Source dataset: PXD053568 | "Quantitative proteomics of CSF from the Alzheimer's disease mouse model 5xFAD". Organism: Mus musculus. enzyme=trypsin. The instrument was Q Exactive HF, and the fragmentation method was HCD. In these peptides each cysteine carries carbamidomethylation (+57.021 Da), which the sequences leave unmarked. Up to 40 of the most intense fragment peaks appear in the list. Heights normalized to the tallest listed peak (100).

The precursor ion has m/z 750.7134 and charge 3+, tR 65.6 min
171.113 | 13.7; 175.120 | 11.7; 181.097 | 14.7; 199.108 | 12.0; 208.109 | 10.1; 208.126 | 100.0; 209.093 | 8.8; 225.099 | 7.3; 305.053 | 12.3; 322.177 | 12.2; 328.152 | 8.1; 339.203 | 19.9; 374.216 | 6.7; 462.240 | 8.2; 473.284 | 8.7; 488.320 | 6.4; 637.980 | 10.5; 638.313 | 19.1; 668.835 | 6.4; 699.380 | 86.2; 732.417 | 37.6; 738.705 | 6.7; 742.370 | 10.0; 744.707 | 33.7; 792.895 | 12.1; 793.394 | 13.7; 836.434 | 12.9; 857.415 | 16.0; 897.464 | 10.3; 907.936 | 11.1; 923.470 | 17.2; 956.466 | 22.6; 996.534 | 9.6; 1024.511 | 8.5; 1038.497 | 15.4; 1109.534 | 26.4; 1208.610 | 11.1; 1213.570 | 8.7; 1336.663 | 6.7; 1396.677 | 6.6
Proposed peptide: QPIPTETFQVADSHPEVAQR
Reliability: firm
Next best: n/a
Modified residues: none
Molecular formula: C98H152N28O33
Theoretical neutral mass: 2249.1077 Da
Mass error: +4.8 ppm
Intensity explained: 72%
Bonds covered: 15 of 19
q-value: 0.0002
Species: Mus musculus
Order taken from the database: Q1-I3, P15-E16, A18-Q19
Explained peaks: int. VA at 171.113; y1+ at 175.120; int. PT-H2O at 181.097; int. PT at 199.108; b2-H2O+ at 208.109; b2-NH3+ at 209.093; int. SH at 225.099; b3-NH3+ at 322.177; int. PTE at 328.152; b3+ at 339.203; y3+ at 374.216; y8++ at 462.240; y4+ at 473.284; y17+++ at 637.980; y17+++ isotope at 638.313; y12++ at 668.835; y6+ at 699.380; y13++ at 742.370; precursor-H2O+++ at 744.707; y14++ at 792.895; y14++ isotope at 793.394; y7+ at 836.434; y15++ at 857.415; y16++ at 907.936; y8+ at 923.470; y17++ at 956.466; b9-H2O+ at 1024.511; y9+ at 1038.497; y10+ at 1109.534; y11+ at 1208.610; y12+ at 1336.663; b13-H2O+ at 1396.677